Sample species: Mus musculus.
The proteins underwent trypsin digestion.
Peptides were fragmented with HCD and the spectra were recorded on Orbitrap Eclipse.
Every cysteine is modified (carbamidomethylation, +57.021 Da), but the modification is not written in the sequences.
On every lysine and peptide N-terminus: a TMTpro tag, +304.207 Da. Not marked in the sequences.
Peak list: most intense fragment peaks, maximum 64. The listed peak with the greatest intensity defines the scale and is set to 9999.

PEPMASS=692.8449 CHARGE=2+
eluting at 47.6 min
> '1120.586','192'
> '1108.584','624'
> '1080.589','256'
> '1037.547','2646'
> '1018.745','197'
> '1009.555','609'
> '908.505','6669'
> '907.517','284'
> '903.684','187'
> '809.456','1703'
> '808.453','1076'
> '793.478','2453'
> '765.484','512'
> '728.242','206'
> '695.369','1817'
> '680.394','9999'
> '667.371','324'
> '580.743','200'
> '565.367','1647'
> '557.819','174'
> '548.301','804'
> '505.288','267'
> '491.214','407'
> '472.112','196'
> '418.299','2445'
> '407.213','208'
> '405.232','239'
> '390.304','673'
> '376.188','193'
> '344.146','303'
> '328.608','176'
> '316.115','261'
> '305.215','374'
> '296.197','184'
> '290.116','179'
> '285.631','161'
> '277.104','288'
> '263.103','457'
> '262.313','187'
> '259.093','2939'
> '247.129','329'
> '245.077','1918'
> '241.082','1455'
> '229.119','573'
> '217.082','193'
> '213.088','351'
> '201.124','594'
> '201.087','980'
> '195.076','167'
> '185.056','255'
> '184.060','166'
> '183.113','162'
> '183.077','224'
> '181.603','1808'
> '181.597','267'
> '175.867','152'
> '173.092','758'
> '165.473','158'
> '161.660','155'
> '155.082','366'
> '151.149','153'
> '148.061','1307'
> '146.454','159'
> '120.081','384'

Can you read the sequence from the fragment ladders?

Given a precursor m/z of 692.8449 and a charge of 2+, the neutral mass equals 1383.675 Da.

b ladder, starting at 1.007 for a proton, read from the N-terminus:
b1 418.299: +417.292 = L/I with the terminal +304.21
b2 565.367: +147.068 = F
b3 680.394: +115.027 = D
b4 793.478: +113.084 = L/I
b5 908.505: +115.027 = D
b6 1037.547: +129.042 = E
b7 1108.584: +71.037 = A
Between the last b ion and the whole peptide (MH+ - H2O): 258.09 = perhaps E + E

These steps get as far as LFDLDEA{258.09}, leaving the gaps open. L = Leu or Ile.

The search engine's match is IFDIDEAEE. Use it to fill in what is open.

- EE: calculated 258.085, observed 258.09
Calculated mass 1383.673 Da; observed 1383.675 Da.

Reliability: high
Fragment matches:
148.06 y1
277.10 y2
418.30 b1
565.37 b2
680.39 b3
793.48 b4
908.51 b5
1037.55 b6
1108.58 b7
259.09 y2-H2O
390.30 a1
765.48 a4
1009.56 a6
1080.59 a7
173.09 int(EA-CO)
183.08 int(EA-H2O)
201.09 int(EA)
201.12 int(DI-CO)
217.08 int(DE-CO)
229.12 int(DI)
245.08 int(DE)
263.10 int(FD)
316.12 int(DEA)
344.15 int(DID)
376.19 int(FDI)
491.21 int(FDID)
120.08 immonium F
305.22 cleaved tag